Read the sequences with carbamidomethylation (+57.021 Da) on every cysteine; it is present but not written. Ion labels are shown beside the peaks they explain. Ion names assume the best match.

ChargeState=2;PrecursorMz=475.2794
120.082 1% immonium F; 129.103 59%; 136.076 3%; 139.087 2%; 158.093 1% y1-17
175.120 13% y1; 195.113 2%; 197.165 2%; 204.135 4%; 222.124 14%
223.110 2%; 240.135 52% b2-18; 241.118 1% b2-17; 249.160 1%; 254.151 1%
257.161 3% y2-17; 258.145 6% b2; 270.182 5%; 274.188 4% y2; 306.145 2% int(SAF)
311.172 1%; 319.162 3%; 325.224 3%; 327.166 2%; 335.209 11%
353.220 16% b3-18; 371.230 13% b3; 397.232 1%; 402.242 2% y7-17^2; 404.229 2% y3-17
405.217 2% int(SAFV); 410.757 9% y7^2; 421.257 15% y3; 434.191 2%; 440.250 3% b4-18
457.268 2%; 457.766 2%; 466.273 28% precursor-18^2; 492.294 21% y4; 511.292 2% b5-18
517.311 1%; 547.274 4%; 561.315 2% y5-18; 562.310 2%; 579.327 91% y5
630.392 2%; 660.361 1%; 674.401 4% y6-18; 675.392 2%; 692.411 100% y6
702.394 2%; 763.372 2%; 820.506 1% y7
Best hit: EKLSAFVR (99%)
Modifications: none
Precursor mass error: +5.2 ppm
Matched intensity: 74%
Backbone bonds with an ion: 7 of 7
Source protein: Protein FAM200C (FAM200C, Q8IZ13)
Position in protein: 403-410

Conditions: Biological source: Homo sapiens. The sample was digested using trypsin. The spectra were recorded with HCD fragmentation.